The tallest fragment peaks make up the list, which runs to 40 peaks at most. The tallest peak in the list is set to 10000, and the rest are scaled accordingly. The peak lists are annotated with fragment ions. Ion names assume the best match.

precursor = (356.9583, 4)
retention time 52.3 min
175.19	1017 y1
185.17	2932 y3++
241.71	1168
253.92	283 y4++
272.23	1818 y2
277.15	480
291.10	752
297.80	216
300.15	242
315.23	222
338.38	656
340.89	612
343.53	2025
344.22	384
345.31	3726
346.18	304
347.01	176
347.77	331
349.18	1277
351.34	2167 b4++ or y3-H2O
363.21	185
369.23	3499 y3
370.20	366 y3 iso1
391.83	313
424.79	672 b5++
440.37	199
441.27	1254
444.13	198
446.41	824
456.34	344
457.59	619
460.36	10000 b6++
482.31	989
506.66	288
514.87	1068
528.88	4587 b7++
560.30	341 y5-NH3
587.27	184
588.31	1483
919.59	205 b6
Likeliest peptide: (+229.16)-RPAFFAHPPR
Estimated confidence: confident
PTMs: a TMT 6/10/11-plex tag on the N-terminus
Formula: C65[13C]4H102N19[15N]O13
Calculated mass: 1423.8040 Da
Error: +0.1 ppm
Backbone bonds with an ion: 5 of 9
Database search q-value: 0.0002
Species: Paratrimastix pyriformis
Measured neutral mass: 1423.804 Da

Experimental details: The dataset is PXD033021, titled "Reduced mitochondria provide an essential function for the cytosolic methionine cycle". The specimen is from Paratrimastix pyriformis. Recorded for this sample: material: cells; tmt channels: differential centrifugation subcellular fractions (LOPIT). The digesting enzyme was trypsin. Measured on Orbitrap Fusion (CID). Fragment m/z values are accurate only to about 0.5.